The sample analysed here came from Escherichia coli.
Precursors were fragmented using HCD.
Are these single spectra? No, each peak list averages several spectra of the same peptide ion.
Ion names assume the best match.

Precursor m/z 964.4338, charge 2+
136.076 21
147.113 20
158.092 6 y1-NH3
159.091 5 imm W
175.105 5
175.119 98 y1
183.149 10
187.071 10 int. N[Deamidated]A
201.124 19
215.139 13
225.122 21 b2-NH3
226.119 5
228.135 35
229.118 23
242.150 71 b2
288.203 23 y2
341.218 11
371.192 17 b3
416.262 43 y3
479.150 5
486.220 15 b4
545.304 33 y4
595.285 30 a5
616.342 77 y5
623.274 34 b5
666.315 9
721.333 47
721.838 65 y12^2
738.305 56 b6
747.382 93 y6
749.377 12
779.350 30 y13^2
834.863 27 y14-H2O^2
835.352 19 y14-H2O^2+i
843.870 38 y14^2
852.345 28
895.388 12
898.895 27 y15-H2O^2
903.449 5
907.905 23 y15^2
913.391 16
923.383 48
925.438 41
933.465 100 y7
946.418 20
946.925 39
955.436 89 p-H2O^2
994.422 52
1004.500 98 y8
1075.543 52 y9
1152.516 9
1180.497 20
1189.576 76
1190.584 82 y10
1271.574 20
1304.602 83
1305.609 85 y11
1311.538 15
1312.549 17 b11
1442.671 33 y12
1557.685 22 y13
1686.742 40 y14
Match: LQEDHDN[Deamidated]AAWMAEQLR
Confidence: very strong, 99%
Mods: deamidation on N7 | Molecular formula: C81H122N24O29S | Calculated monoisotopic mass: 1926.8530 Da | Matched intensity: 67% | Bond coverage: 15 of 15 | Source protein: Low specificity L-threonine aldolase (ltaE, P75823) | Location: 249-264 | Order taken from the database: none